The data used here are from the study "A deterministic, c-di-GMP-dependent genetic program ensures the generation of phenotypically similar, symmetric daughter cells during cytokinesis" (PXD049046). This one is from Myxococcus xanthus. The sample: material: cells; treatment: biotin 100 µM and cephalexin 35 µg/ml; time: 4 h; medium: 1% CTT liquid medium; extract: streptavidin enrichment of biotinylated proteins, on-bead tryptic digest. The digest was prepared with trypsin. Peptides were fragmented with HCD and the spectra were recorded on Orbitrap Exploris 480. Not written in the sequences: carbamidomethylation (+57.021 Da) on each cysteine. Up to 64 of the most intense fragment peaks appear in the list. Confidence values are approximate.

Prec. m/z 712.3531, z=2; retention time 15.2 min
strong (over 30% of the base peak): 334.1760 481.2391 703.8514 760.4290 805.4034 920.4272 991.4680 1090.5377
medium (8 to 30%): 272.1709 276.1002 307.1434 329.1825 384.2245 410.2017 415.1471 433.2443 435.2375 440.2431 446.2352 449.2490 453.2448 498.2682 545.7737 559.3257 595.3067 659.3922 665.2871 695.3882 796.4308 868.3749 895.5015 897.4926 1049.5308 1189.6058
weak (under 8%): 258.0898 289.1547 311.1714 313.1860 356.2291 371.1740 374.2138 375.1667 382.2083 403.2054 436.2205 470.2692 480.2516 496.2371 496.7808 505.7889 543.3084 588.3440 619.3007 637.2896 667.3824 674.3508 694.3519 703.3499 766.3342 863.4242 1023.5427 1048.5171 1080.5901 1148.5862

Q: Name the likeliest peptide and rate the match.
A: AYVVADPCIKCK
Probability: 90%

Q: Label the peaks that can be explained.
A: 258.0898 [PC internal] | 307.1434 [y2] | 334.1760 [b3] | 371.1740 [PCI internal] | 403.2054 [y6++] | 433.2443 [b4] | 435.2375 [y3] | 496.2371 [y8++] | 545.7737 [y9++] | 595.3067 [y10++] | 703.3499 [parent-H2O++] | 805.4034 [y6] | 920.4272 [y7] | 991.4680 [y8] | 1090.5377 [y9] | 1189.6058 [y10]

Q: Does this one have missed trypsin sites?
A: Missed cleavages: 1; C-terminal to K10.

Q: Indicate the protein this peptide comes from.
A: Ferredoxin (BHS09_14745, A0A4Y6AGX4), residues 2 to 13.

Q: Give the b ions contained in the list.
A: b3 and b4.